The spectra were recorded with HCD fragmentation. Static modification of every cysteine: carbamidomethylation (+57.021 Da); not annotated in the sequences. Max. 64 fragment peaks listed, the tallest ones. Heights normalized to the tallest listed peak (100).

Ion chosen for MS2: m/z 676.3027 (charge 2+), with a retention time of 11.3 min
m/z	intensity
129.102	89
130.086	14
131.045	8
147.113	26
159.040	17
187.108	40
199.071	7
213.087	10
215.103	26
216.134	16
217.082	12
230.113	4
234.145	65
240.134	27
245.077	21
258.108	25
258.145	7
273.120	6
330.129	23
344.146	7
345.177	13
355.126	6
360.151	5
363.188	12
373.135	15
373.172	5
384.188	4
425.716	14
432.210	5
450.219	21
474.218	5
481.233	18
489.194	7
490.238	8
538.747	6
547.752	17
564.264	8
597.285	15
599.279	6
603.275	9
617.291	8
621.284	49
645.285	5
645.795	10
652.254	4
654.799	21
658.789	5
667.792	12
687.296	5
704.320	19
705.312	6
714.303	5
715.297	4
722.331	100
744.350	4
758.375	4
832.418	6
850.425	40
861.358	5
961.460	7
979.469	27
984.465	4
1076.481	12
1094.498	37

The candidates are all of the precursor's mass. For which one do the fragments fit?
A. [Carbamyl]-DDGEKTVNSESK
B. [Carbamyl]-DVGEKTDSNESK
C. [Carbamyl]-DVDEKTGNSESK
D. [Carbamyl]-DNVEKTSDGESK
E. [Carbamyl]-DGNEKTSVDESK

C = [Carbamyl]-DVDEKTGNSESK. The matched b and y ions number 7 for A, 9 for B, 17 for C, 5 for D and 5 for E.

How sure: almost certain
Peak identities:
ion	m/z
y(1)-H2O	129.102
y(1)-NH3	130.086
a(1)	131.045
y(1)	147.113
b(1)	159.040
int VD-CO	187.108
int SE-H2O	199.071
int VD	215.103
y(2)-H2O	216.134
int SE	217.082
a(2)	230.113
y(2)	234.145
int EK-H2O	240.134
int DE	245.077
b(2)	258.108
int EK	258.145
int TGN	273.120
int VDE	344.146
y(3)-H2O	345.177
b(3)-H2O	355.126
int TGNS	360.151
y(3)	363.188
b(3)	373.135
int DEK	373.172
y(8)++	425.716
y(4)-H2O	432.210
y(4)	450.219
int DEKT	474.218
y(9)-H2O++	481.233
y(9)++	490.238
y(10)-H2O++	538.747
y(10)++	547.752
y(5)	564.264
y(11)++	597.285
y(6)-H2O	603.275
y(6)	621.284
precursor-NH3++	667.792
y(7)-H2O	704.320
y(7)	722.331
y(8)-H2O	832.418
y(8)	850.425
y(9)-H2O	961.460
y(9)	979.469
y(10)-H2O	1076.481
y(10)	1094.498